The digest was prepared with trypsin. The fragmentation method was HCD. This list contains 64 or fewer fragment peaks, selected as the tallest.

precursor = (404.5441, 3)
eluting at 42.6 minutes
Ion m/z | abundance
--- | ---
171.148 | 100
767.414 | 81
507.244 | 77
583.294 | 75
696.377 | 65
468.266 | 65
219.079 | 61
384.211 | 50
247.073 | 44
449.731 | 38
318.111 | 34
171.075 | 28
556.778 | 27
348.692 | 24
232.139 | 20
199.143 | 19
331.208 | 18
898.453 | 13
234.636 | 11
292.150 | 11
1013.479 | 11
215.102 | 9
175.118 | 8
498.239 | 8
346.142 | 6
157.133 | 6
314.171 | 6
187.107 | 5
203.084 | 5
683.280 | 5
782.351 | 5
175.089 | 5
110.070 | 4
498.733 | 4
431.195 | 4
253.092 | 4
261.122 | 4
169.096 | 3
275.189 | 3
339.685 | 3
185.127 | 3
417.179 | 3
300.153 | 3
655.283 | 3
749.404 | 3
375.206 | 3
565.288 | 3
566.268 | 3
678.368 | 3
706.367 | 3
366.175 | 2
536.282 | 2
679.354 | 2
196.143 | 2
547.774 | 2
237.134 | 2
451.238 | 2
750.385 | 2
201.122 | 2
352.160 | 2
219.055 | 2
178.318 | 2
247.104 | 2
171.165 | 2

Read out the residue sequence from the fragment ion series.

The precursor at m/z 404.5441, charge 3+, has a neutral mass of 1210.610 Da.

y ladder, read from the C-terminal end, beginning with water plus a proton (19.018):
y1 175.118: +156.100 = R
y2 232.139: +57.021 = G
y3 331.208: +99.069 = V
y4 468.266: +137.058 = H
y5 583.294: +115.028 = D
y6 696.377: +113.083 = L/I
y7 767.414: +71.037 = A
y8 898.453: +131.039 = M
y9 1013.479: +115.026 = D
Step from the final y ion to the whole peptide (MH+): 198.14 = a mass that would fit V + V

Stepping through the b ions from the N-terminus, beginning from a proton (1.007):
b2 199.143: +198.136 = a mass that would fit V + V
b3 314.171: +115.028 = D

What the steps support is [198.136 Da]DMALDHVGR; they leave the rest open. Leu and Ile weigh the same, so both are written L.

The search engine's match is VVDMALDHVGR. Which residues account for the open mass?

- VV: calculated 198.137, observed 198.136
The whole peptide comes to 1210.613 Da, against 1210.610 measured.

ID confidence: firm
Ion assignments: y_1 +R = 175.118; y_2 +G = 232.139; y_3 +V = 331.208; y_4 +H = 468.266; y_4++ = 234.636; y_5 +D = 583.294; y_5++ = 292.150; y_6 +L = 696.377; y_6++ = 348.692; y_7 +A = 767.414; y_7++ = 384.211; y_8 +M = 898.453; y_8++ = 449.731; y_9 +D = 1013.479; y_9++ = 507.244; y_10++ +V = 556.778; b_2 +VV = 199.143; b_3 +D = 314.171; y_4-NH3 = 451.238; y_5-H2O = 565.288; y_5-NH3 = 566.268; y_6-H2O = 678.368; y_6-NH3 = 679.354; y_6-H2O++ = 339.685; y_7-H2O = 749.404; y_7-NH3 = 750.385; y_7-H2O++ = 375.206; y_9-NH3++ = 498.733; y_10-H2O++ = 547.774; b_5-H2O = 498.239; a_2 = 171.148; int. AL-CO = 157.133; int. MA-CO = 175.089; int. AL = 185.127; int. VD-CO = 187.107; int. MA = 203.084; int. VD = 215.102; int. DM-CO = 219.079; int. HV = 237.134; int. DM = 247.073; int. DH = 253.092; int. ALD = 300.153; int. DMA = 318.111; int. VDM = 346.142; int. DHV = 352.160; int. LDH = 366.175; int. VDMA = 417.179; int. DMAL = 431.195; immonium H = 110.070